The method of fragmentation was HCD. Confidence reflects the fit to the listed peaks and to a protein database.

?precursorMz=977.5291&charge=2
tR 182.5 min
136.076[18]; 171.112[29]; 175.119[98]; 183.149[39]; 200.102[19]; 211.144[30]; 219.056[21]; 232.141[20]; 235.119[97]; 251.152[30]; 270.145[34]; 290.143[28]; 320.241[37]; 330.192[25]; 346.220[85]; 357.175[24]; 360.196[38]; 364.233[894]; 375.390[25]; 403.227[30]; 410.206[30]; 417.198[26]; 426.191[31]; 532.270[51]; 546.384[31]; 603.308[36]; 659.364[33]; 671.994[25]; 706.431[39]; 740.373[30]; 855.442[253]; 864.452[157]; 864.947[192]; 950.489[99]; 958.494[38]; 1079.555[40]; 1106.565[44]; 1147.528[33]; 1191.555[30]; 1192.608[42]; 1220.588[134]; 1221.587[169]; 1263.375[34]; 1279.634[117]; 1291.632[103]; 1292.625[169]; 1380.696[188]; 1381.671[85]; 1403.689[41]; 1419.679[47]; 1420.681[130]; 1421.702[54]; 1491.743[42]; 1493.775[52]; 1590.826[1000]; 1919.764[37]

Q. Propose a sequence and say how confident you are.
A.
1) LLHPITSIEYQWIQGR | 0.99

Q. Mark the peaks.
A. 136.076 (immonium Y), 175.119 (y1), 183.149 (internal PI-CO), 211.144 (internal PI), 232.141 (y2), 235.119 (internal HP), 251.152 (internal LH), 346.220 (b3-H2O), 360.196 (y3), 364.233 (b3), 659.364 (y5), 855.442 (y14-H2O++), 864.452 (y14++), 864.947 (y14++ isotope), 950.489 (y7), 1192.608 (y9), 1279.634 (y10), 1380.696 (y11), 1493.775 (y12), 1590.826 (y13)

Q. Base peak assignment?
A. m/z 1590.826: y13, the last 13 residues (PITSIEYQWIQGR), charge 1+.